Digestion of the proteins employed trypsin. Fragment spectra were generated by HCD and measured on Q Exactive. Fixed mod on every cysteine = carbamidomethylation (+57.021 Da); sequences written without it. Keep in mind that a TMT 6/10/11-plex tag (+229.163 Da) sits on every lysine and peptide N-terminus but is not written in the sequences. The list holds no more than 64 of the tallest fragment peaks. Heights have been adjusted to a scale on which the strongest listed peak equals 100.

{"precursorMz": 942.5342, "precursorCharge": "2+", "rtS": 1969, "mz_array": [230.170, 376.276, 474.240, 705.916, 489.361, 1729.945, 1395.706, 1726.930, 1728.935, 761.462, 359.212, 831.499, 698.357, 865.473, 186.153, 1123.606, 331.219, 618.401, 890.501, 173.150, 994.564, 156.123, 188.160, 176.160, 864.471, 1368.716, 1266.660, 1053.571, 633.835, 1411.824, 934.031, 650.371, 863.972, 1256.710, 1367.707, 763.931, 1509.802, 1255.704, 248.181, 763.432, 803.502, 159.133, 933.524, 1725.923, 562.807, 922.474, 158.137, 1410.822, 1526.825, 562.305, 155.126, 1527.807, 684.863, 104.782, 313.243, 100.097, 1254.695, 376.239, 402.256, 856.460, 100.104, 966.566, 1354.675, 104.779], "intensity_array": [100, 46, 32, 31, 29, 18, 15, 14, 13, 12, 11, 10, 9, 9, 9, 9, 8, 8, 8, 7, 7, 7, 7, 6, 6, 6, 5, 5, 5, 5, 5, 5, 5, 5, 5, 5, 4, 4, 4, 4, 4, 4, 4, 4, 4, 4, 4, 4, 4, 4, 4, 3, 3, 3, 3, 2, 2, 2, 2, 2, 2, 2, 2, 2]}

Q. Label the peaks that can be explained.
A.
376.276  y1
489.361  y2
618.401  y3
761.462  y4
890.501  y5
1053.571  y6
1410.822  y7
705.916  y7++
763.432  y8++
359.212  b1
474.240  b2
831.499  b3
994.564  b4
1123.606  b5
562.305  b5++
1266.660  b6
633.835  b6++
1395.706  b7
698.357  b7++
331.219  a1
803.502  a3
966.566  a4
1367.707  a7
933.524  precursor-H2O++
650.371  internal-KYE
230.170  whole tag
562.807  b5++ M+1
763.931  y8++ M+1
934.031  precursor-H2O++ M+1
1368.716  a7 M+1
1411.824  y7 M+1

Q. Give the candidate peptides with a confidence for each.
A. EDKYEE(me)EIK
How sure: probable, 90%
Also possible: none

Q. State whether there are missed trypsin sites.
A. Total missed: 1 (after K3).

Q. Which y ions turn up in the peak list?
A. y1, y2, y3, y4, y5, y6, y7 and y8.

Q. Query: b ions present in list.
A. b1, b2, b3, b4, b5, b6 and b7.

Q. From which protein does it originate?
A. Tropomyosin beta chain (Tpm2, P58774), residues 218 to 226 (other genes whose proteins hold it: 4).